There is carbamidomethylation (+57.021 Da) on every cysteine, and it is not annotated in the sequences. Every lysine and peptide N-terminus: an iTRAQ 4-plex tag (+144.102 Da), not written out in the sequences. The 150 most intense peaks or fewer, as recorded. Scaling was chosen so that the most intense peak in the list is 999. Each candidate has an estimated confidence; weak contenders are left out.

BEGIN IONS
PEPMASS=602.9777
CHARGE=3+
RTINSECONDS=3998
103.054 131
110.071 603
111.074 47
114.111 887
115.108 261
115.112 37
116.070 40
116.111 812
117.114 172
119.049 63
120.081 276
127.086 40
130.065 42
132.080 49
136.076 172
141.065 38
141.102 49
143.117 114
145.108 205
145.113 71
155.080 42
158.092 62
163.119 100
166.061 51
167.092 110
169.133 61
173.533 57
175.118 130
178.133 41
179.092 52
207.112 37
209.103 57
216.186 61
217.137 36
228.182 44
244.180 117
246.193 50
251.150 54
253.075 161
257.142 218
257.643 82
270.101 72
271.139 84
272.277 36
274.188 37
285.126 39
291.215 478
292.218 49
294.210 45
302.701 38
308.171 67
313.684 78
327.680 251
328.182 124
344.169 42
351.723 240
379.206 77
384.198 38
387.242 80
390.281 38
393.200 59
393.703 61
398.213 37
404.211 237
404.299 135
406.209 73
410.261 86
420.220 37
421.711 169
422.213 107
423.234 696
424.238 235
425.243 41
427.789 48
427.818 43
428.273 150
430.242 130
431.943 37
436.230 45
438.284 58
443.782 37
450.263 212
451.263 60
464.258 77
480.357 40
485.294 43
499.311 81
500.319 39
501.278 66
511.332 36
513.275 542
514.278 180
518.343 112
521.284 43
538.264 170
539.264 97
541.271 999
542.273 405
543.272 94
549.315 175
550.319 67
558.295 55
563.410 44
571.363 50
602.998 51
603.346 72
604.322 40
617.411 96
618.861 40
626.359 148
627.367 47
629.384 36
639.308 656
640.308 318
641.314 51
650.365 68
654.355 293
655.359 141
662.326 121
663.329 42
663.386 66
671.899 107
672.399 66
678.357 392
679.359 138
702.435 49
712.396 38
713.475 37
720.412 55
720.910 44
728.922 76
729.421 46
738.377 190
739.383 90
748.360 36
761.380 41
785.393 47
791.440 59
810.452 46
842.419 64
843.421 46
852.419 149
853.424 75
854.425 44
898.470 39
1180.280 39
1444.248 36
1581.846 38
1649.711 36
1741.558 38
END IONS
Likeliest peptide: VCHLMGINVTDFTR
Posterior probability: 99%
Modifications: only the fixed ones
Calculated mass: 1805.9038 Da
Explained intensity: 58%
Protein match: Myosin-11 (MYH11, P35749)
Position in protein: 381-394
Neutral mass: 1805.911 Da
Marked peaks: 110.071 -> imm H, 111.074 -> imm H M+1, 114.111 -> reporter ion, 115.108 -> reporter ion, 115.112 -> reporter ion, 116.111 -> reporter ion, 117.114 -> reporter ion, 120.081 -> imm F, 145.108 -> cleaved tag, 158.092 -> y(1)-NH3, 175.118 -> y(1), 216.186 -> a(1), 244.180 -> b(1), 251.150 -> int HL, 271.139 -> b(3)++, 327.680 -> b(4)++, 328.182 -> b(4)++ M+1, 384.198 -> b(5)-H2O++, 393.200 -> b(5)++, 404.211 -> b(2), 406.209 -> y(3)-NH3, 421.711 -> b(6)++, 422.213 -> b(6)++ M+1, 423.234 -> y(3), 424.238 -> y(3) M+1, 425.243 -> y(3) M+2, 513.275 -> a(3), 514.278 -> a(3) M+1, 538.264 -> y(4), 539.264 -> y(4) M+1, 541.271 -> b(3), 542.273 -> b(3) M+1, 543.272 -> b(3) M+2, 626.359 -> a(4), 627.367 -> a(4) M+1, 639.308 -> y(5), 640.308 -> y(5) M+1, 641.314 -> y(5) M+2, 654.355 -> b(4), 655.359 -> b(4) M+1, 738.377 -> y(6), 739.383 -> y(6) M+1, 785.393 -> b(5), 842.419 -> b(6), 843.421 -> b(6) M+1, 852.419 -> y(7), 853.424 -> y(7) M+1, 854.425 -> y(7) M+2

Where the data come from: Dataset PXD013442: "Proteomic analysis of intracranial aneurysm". Sample species: Homo sapiens. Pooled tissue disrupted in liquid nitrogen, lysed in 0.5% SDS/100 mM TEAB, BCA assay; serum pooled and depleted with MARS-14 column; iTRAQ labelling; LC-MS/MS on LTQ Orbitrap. Sample details: material: brain vessel tissue; groups in itraq mix: control and three intracranial aneurysm subgroups (pooled). The peptides result from digestion with trypsin. Run on LTQ Orbitrap, fragmented with HCD.